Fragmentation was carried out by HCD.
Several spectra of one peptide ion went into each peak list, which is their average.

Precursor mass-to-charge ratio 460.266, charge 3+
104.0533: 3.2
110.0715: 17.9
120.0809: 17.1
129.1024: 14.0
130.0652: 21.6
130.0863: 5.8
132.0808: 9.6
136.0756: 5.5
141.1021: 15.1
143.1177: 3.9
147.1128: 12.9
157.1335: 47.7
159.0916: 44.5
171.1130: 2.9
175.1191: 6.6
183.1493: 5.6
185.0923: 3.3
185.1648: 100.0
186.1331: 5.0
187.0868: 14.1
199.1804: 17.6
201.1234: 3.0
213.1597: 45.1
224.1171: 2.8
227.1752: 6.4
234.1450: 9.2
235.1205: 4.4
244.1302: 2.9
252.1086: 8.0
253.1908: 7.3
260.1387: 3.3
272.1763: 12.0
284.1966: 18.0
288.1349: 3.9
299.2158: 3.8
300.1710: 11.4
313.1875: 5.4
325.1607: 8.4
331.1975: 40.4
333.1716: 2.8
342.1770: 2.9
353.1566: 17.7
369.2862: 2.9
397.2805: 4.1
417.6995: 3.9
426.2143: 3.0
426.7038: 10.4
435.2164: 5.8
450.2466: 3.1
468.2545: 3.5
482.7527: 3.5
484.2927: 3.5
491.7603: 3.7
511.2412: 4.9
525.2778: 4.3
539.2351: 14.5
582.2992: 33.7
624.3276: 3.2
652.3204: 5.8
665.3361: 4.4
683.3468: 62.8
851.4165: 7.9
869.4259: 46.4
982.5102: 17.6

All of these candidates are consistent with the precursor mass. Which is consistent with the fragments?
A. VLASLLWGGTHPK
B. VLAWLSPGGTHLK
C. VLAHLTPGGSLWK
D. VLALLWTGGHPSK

Option D: VLALLWTGGHPSK. Matched b and y fragment ions: 3 for A, 4 for B, 3 for C and 15 for D.

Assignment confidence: very strong, 99%
Fragment matches:
147.11 → y1
234.15 → y2
331.20 → y3
468.25 → y4
525.28 → y5
582.30 → y6
683.35 → y7
342.18 → y7^2
869.43 → y8
435.22 → y8^2
982.51 → y9
491.76 → y9^2
213.16 → b2
284.20 → b3
397.28 → b4
129.10 → y1-H2O
130.09 → y1-NH3
313.19 → y3-H2O
450.25 → y4-H2O
665.34 → y7-H2O
333.17 → y7-H2O^2
851.42 → y8-H2O
426.21 → y8-H2O^2
426.70 → y8-NH3^2
482.75 → y9-H2O^2
185.16 → a2
369.29 → a4
185.09 → internal PS
199.18 → internal LL-CO
227.18 → internal LL
235.12 → internal HP
252.11 → internal GGH
260.14 → internal WT-CO
272.18 → internal LW-CO
288.13 → internal WT
300.17 → internal LW
353.16 → internal TGGH
484.29 → internal ALLW
110.07 → imm. H
159.09 → imm. W